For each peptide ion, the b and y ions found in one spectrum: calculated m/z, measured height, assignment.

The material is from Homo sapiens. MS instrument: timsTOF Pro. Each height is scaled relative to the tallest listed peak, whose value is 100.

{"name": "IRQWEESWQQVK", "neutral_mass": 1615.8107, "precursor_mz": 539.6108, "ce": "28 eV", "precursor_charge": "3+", "masses": [246.181,270.192,292.669,344.692,357.190,374.240,388.208,398.251,421.711,502.298,517.251,584.330,622.296,688.378,713.373,752.371,775.410,842.416,904.452,929.448,1033.495], "heights": [38.9,100.0,49.1,48.5,77.8,51.5,74.3,73.0,71.2,82.6,48.5,32.3,38.9,48.5,76.7,22.2,83.3,50.9,90.4,27.0,28.1], "label": ["y2","b2","b4++","y5++","b5++","y3","y6++","b3","b6++","y4","y8++","b4","b9++","y5","b5","y11++","y6","b6","y7","b7","y8"]}

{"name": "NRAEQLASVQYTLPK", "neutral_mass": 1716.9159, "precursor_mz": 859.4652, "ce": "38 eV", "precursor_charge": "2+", "masses": [244.166,458.297,471.231,599.290,749.419,783.411,848.488,870.443,969.511,1006.557,1361.681], "heights": [100.0,51.8,78.6,75.9,74.1,42.8,71.4,54.4,46.4,46.4,37.5], "label": ["y2","y4","b4","b5","y6","b7","y7","b8","b9","y9","b12"]}

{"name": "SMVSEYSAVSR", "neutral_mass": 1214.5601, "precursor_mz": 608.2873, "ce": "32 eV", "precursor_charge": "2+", "masses": [361.219,405.180,432.257,519.289,534.223,682.352,697.286,784.318,811.394,855.355,997.495], "heights": [82.4,64.8,18.3,100.0,64.8,98.6,43.0,45.8,59.9,31.7,29.6], "label": ["y3","b4","y4","y5","b5","y6","b6","b7","y7","b8","y9"]}

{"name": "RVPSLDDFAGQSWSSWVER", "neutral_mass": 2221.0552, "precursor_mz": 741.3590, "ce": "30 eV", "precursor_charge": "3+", "masses": [304.162,403.230,465.738,475.230,501.256,529.767,553.346,589.309,593.796,637.312,668.373,676.341,763.373,773.868,783.400,910.424,930.468,949.453,983.950,1001.505,1036.485,1058.526,1186.585,1221.565], "heights": [38.7,31.2,78.8,78.1,100.0,71.9,15.6,81.2,69.4,42.5,32.5,57.5,99.4,50.0,48.1,54.4,43.8,55.0,54.4,18.1,52.5,29.4,22.5,29.4], "label": ["y2","y3","b8++","y7++","b9++","b10++","b5","y4","b11++","b12++","b6","y5","y6","b14++","b7","b16++","b8","y7","y17++","b9","y8","b10","b11","y10"]}

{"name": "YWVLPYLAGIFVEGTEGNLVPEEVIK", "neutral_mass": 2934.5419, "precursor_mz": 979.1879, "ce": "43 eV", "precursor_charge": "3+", "masses": [350.150,359.265,449.218,488.308,549.314,562.302,617.350,659.355,714.403,757.391,813.472,822.419,926.556,935.503,1006.540,1040.599,1063.561,1097.620,1176.645,1226.663,1384.732,1422.782], "heights": [23.6,42.8,72.1,19.2,26.4,12.5,26.4,18.3,100.0,19.7,37.5,25.5,47.1,26.0,27.4,10.6,38.0,11.1,24.0,27.9,31.7,20.2], "label": ["b2","y3","b3","y4","y10++","b4","y5","b5","y6","y14++","y7","b6","y8","b7","b8","y9","b9","y10","b10","y11","y13","b12"]}

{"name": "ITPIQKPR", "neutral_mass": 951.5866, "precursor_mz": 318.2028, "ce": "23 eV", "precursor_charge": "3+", "masses": [272.172,369.735,400.267,528.325,641.409,738.462], "heights": [26.3,29.6,28.1,100.0,43.7,30.7], "label": ["y2","y6++","y3","y4","y5","y6"]}

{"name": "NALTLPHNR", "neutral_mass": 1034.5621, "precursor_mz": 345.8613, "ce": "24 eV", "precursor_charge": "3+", "masses": [262.140,289.162,426.221,523.274,636.358,737.405], "heights": [41.8,53.0,100.0,23.1,54.5,34.3], "label": ["y4++","y2","y3","y4","y5","y6"]}

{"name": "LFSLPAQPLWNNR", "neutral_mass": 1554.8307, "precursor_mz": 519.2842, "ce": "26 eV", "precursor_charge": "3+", "masses": [400.214,461.276,548.288,558.329,589.284,629.366,702.368,757.424,799.421,1095.569], "heights": [77.1,33.9,71.2,93.2,49.1,63.6,65.2,34.7,100.0,67.8], "label": ["y6++","b4","y9++","b5","y4","b6","y5","b7","y6","y9"]}

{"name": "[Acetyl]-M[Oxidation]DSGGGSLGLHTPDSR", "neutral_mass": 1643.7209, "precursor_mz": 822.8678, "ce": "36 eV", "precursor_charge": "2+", "masses": [262.151,377.178,449.134,474.231,563.177,575.278,650.209,712.337,825.421,882.443,995.527,1070.457,1082.559,1139.580,1171.505,1196.602,1253.623,1383.584], "heights": [59.5,53.4,63.4,76.3,45.0,48.1,62.6,61.8,43.5,100.0,55.7,36.6,47.3,45.0,32.8,35.1,29.0,51.9], "label": ["y2","y3","b4","y4","b6","y5","b7","y6","y7","y8","y9","b11","y10","y11","b12","y12","y13","b14"]}

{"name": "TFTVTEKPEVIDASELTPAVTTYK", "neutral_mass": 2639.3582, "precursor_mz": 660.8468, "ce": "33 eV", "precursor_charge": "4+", "masses": [249.123,306.174,310.176,350.171,390.219,404.216,411.224,440.742,449.239,512.271,517.264,550.287,566.798,605.322,611.340,623.340,640.840,679.330,680.853,682.377,698.354,716.372,759.888,779.430,807.425,880.477,880.951,904.477,917.478,931.475,981.525,993.562,1015.520,1033.520,1096.570,1115.578,1122.604,1132.589,1209.636,1245.672,1280.673,1360.699,1431.737], "heights": [13.1,2.7,1.9,12.0,26.6,0.9,10.8,9.9,1.9,15.2,2.6,2.0,6.7,3.0,15.8,7.4,3.6,8.4,9.2,26.6,7.1,4.1,2.5,100.0,4.3,11.8,0.8,2.4,1.9,4.8,3.1,5.0,1.7,3.3,1.1,3.3,3.2,6.7,2.2,2.0,3.5,2.0,2.4], "label": ["b2","y5++","y2","b3","y7++","b7++","y3","y8++","b4","y4","b9++","b5","b10++","y11++","y5","b11++","y12++","b6","b12++","y6","y13++","b13++","b14++","y7","b7","y8","b16++","b8","y17++","b17++","y18++","y9","b19++","b9","y20++","b21++","y10","b10","y11","b11","y12","b12","b13"]}